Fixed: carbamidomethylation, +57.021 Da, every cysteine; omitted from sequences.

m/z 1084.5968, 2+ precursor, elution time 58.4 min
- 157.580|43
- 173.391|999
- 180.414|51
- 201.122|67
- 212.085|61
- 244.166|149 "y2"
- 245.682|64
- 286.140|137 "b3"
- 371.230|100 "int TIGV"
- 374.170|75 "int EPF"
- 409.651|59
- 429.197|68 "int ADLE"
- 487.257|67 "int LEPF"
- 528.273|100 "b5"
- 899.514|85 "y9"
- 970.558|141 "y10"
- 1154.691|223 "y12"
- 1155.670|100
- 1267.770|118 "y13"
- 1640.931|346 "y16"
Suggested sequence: VADLEPFEIAIADTIGVAVPK (confidence 90%)
Elemental formula: C100H162N22O31; Backbone bonds with an ion: 7 of 20; Source protein: Hydroxymethylglutaryl-CoA lyase YngG (yngG2, A0A0D8FUS3); Organism: Ferrimicrobium acidiphilum; Residues the ladder does not order: V1-D3, L4-E5, P6-E8, A10-I11, D13-V19, P20-K21

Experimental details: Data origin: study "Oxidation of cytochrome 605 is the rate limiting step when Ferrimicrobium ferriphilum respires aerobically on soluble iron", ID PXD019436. Taxonomy: Ferrimicrobium acidiphilum DSM 19497. Enzyme used for proteolysis: trypsin. Instrument and fragmentation method: Orbitrap Fusion, HCD.